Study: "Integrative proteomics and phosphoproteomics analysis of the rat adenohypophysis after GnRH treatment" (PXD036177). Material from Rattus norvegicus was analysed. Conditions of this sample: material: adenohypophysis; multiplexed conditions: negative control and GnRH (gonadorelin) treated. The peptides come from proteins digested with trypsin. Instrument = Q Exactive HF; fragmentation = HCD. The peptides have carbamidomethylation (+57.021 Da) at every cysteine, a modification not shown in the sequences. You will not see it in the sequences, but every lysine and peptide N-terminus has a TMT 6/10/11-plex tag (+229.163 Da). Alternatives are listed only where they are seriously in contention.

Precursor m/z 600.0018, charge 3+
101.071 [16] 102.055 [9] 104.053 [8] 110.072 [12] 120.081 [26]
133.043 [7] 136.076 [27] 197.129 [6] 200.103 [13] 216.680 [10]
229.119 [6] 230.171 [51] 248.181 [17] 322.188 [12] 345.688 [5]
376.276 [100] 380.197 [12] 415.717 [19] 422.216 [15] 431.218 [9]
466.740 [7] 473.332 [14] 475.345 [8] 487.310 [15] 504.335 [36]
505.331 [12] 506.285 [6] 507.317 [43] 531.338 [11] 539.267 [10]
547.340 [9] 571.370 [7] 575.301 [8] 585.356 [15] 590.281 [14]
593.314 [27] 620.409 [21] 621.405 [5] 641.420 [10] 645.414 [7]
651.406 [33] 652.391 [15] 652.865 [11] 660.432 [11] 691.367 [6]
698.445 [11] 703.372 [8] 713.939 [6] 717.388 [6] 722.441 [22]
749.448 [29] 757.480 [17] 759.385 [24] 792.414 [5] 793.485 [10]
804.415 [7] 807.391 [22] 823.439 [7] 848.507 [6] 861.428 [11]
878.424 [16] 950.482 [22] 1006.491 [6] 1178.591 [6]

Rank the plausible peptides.
SLTCTSAVEIMK [very high, 99%]

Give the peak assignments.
{"imm. E": 102.055, "imm. M": 104.053, "imm. C(cam)": 133.043, "cleaved tag": 230.171, "y(1)": 376.276, "y(2)": 507.317, "b(3)": 531.338, "y(3)": 620.409, "b(4)": 691.367, "y(4)": 749.448, "b(5)": 792.414, "y(5)": 848.507, "b(6)-H2O": 861.428, "b(7)": 950.482, "b(9)": 1178.591}

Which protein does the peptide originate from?
Ribosomal protein S6 kinase (Rps6ka5, D3ZY17), residues 656 to 667.